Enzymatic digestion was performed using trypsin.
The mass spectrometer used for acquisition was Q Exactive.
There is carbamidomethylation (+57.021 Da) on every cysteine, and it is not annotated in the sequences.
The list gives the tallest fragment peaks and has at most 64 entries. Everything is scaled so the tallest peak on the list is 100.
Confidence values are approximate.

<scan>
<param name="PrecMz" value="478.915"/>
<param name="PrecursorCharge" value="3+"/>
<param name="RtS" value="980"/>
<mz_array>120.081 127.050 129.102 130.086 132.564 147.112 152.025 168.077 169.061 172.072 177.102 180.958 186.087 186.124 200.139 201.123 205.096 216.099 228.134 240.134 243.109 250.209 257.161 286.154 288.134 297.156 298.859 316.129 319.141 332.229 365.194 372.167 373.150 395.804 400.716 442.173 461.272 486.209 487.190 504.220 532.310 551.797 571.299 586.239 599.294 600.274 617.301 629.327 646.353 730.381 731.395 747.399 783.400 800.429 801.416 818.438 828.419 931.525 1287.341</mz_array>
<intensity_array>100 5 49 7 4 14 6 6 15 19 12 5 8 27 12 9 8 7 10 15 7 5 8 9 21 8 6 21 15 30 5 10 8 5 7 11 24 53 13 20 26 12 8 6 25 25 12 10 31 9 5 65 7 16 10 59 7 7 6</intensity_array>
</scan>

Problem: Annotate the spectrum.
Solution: 147.112 = y1 +K, 332.229 = y3 +GK, 461.272 = y4 +E, 532.310 = y5 +A, 646.353 = y6 +N, 747.399 = y7 +T, 818.438 = y8 +A, 931.525 = y9 +I, 551.797 = y11^2 +GN, 186.087 = b2 +QG, 504.220 = b5 +FGN, 617.301 = b6 +I, 129.102 = y1-H2O, 130.086 = y1-NH3, 629.327 = y6-NH3, 730.381 = y7-NH3, 365.194 = y7-H2O^2, 800.429 = y8-H2O, 801.416 = y8-NH3, 400.716 = y8-H2O^2, 168.077 = b2-H2O, 169.061 = b2-NH3, 316.129 = b3-NH3, 372.167 = b4-H2O, 373.150 = b4-NH3, 486.209 = b5-H2O, 487.190 = b5-NH3, 599.294 = b6-H2O, 600.274 = b6-NH3, 172.072 = int GN, 177.102 = int GF-CO, 186.124 = int GK, 200.139 = int NI-CO, 205.096 = int GF, 216.099 = int TN, 228.134 = int NI, 319.141 = int FGN, 120.081 = imm. F

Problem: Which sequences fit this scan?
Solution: QGFGNIATNAEGKK (confidence 0.99)

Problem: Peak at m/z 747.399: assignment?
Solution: Ion: y7. m/z: 747.399. Corresponds to the last 7 residues (TNAEGKK), charge 1+.

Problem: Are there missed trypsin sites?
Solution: The number of missed sites is 1: after K13.